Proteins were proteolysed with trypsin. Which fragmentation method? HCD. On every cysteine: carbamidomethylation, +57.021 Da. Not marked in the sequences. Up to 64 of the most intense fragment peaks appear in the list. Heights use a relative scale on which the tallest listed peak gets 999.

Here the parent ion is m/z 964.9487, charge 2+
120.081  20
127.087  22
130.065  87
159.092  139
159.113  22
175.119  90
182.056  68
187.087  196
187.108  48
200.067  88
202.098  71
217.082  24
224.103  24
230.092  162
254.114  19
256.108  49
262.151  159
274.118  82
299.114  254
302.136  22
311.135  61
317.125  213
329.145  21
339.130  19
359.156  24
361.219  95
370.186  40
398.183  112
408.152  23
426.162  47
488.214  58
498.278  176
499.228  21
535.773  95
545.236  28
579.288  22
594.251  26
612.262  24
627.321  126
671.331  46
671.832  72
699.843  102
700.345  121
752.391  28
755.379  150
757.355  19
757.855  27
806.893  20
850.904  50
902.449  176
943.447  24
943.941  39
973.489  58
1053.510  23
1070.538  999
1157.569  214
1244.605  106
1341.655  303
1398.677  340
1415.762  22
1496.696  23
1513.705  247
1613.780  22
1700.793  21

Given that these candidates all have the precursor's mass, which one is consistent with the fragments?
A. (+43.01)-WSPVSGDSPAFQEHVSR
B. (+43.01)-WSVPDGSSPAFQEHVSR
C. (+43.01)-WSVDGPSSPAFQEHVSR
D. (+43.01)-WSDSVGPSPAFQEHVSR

C, (+43.01)-WSVDGPSSPAFQEHVSR. b and y ions matched: 15 for A, 18 for B, 22 for C and 15 for D.

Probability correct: 85%
Annotated peaks: 175.119: y1 +R | 262.151: y2 +S | 361.219: y3 +V | 498.278: y4 +H | 627.321: y5 +E | 755.379: y6 +Q | 902.449: y7 +F | 973.489: y8 +A | 1070.538: y9 +P | 535.773: y9^2 | 1157.569: y10 +S | 579.288: y10^2 | 1244.605: y11 +S | 1341.655: y12 +P | 671.331: y12^2 | 1398.677: y13 +G | 699.843: y13^2 | 1513.705: y14 +D | 757.355: y14^2 | 806.893: y15^2 +V | 230.092: b1 +(+43.01)-W | 317.125: b2 +S | 1053.510: y9-17 | 299.114: b2-18 | 398.183: b3-18 | 202.098: a1 | 159.113: internal-SV-28 | 187.108: internal-SV | 302.136: internal-SVD | 329.145: internal-GPSS | 359.156: internal-SVDG | 120.081: immonium F | 159.092: immonium W | 671.832: y12^2 isotope | 700.345: y13^2 isotope | 757.855: y14^2 isotope